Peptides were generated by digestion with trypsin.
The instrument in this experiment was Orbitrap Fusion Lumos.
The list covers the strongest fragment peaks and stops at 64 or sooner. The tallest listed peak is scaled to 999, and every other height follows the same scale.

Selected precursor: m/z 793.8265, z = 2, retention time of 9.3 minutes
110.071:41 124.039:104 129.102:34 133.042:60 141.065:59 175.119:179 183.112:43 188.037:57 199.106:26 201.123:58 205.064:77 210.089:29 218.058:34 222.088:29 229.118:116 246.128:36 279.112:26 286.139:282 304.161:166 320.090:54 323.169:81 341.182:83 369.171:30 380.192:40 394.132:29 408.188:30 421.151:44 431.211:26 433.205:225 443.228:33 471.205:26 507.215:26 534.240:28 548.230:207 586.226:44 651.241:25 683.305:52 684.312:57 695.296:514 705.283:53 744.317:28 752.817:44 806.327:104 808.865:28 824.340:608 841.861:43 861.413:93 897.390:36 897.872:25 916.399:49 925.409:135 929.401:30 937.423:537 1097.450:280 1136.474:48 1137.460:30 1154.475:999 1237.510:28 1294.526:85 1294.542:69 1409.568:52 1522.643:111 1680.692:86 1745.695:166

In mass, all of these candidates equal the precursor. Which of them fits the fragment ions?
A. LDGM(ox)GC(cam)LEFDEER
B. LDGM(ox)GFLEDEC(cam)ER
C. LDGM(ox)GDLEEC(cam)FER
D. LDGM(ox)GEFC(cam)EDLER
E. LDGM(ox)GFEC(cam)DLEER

A = LDGM(ox)GC(cam)LEFDEER. How many b and y ions does each candidate match? 11 for A, 6 for B, 6 for C, 6 for D and 7 for E.

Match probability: 99%
What each peak is: 133.042 Imm-C(cam) | 175.119 y1 | 201.123 a2 | 205.064 int. GM(ox) | 218.058 int. GC(cam) | 229.118 b2 | 286.139 b3 | 304.161 y2 | 320.090 int. DGM(ox) | 433.205 y3 | 548.230 y4 | 586.226 b6-CH4SO | 695.296 y5 | 806.327 y6-H2O | 824.340 y6 | 937.423 y7 | 1097.450 y8 | 1136.474 y9-H2O | 1154.475 y9 | 1237.510 y10-CH4SO | 1294.526 y11-CH4SO | 1409.568 y12-CH4SO